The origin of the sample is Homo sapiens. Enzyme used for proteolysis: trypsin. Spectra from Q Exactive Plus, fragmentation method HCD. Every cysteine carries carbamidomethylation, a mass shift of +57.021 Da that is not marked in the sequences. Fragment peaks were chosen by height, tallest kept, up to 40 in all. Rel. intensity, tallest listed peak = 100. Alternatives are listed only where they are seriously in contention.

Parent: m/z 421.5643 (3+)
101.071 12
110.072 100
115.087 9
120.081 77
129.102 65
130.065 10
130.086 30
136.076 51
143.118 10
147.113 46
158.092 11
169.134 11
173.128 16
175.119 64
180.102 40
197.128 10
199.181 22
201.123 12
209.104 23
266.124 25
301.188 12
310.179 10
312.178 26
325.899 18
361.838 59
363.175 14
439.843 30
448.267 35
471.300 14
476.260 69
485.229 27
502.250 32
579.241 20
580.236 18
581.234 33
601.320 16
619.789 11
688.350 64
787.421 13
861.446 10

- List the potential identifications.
  HAGPIVSVW(+3.99)HR (0.90)

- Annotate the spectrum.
  - immonium H, 110.07
- y1-NH3+, 158.09
- y1+, 175.12
- b2+, 209.10
- b3+, 266.12
- y2+, 312.18
- b4+, 363.18
- a5+, 448.27
- b5+, 476.26
- y3-NH3+, 485.23
- y3+, 502.25
- y4+, 601.32
- y5+, 688.35
- y6+, 787.42

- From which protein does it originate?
  Regulation of nuclear pre-mRNA domain-containing protein 1B (RPRD1B, Q9NQG5), residues 36 to 46.